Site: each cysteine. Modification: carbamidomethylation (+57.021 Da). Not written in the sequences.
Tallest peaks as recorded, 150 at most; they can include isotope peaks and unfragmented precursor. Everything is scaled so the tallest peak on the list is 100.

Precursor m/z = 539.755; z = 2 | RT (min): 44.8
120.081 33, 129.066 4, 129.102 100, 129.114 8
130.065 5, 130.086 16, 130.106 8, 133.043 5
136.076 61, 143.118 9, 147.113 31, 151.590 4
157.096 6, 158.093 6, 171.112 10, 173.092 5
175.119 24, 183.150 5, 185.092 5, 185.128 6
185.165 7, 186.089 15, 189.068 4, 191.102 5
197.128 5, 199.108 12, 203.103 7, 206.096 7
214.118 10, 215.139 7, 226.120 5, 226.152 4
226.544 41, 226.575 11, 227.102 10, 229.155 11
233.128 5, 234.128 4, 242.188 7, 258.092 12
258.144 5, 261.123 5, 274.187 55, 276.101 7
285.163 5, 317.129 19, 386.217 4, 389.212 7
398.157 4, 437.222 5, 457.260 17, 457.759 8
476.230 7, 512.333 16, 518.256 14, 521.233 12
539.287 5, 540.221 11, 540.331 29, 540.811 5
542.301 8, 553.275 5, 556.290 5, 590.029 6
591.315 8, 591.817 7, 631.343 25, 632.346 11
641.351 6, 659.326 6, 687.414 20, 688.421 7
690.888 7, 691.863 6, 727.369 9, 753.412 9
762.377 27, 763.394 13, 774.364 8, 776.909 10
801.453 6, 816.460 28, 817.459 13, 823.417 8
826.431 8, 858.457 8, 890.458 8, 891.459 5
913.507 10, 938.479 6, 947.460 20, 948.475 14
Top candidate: MGQMLEDVR
Conf.: 0.99
Other contenders: none close
Monoisotopic mass: 1077.4947 Da
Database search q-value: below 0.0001
Source protein: 2-oxoacid:ferredoxin oxidoreductase, alpha subunit (Ferpe_0349, H9UAE7)
Position in protein: 310-318
Organism: Fervidobacterium pennivorans
Precursor neutral mass: 1077.495 Da
Peptide ends: one end was not made by the enzyme
Residues the ladder does not order: none
Identified fragments: 274.187 y2, 762.377 y6, 631.343 y5, 175.119 y1, 947.460 y8, 317.129 b3, 518.256 y4, 632.346 y5 iso1, 129.114 imm R, 389.212 y3, 158.093 y1-NH3, 189.068 b2

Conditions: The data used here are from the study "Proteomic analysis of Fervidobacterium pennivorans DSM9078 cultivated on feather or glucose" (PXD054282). Sample: Fervidobacterium pennivorans DSM 9078. Experimental condition: strain: DSM 9078; genome: CP003260. Proteins were cut into peptides with trypsin. The mass spectrometer used for acquisition was Orbitrap Exploris 480.